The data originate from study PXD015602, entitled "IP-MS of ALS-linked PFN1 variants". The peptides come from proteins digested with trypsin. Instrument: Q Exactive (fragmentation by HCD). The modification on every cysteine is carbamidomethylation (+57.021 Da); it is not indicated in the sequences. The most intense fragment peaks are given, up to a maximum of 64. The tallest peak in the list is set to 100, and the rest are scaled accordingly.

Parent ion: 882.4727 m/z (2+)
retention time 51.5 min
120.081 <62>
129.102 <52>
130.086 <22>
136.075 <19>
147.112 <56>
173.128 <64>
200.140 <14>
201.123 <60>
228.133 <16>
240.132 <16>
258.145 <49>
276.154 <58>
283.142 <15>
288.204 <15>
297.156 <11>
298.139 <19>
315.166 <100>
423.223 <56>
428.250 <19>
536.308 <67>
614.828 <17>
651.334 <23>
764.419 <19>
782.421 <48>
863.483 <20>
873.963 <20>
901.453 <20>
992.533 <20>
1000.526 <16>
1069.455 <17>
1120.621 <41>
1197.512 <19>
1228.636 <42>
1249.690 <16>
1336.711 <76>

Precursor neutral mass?
1762.931 Da, the result of (m/z minus 1.00728) times 2.

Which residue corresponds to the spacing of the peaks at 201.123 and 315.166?
A residue mass of 114.043, that of asparagine (N), matches the observed gap of 114.043.

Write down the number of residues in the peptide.
Residues: 15.

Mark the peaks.
147.112: y1
276.154: y2
423.223: y3
536.308: y4
651.334: y5
764.419: y6
863.483: y7
992.533: y8
1120.621: y9
1336.711: y11
782.421: y13(2+)
201.123: b2
315.166: b3
428.250: b4
901.453: b8
1000.526: b9
1228.636: b11
614.828: b11(2+)
129.102: y1-H2O
130.086: y1-NH3
258.145: y2-H2O
297.156: b3-H2O
298.139: b3-NH3
173.128: a2
873.963: precursor-NH3(2+)
200.140: internal LN-CO
228.133: internal LN
120.081: Imm-F

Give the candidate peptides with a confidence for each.
#1 SLNLSEKEVLDLFEK [99%]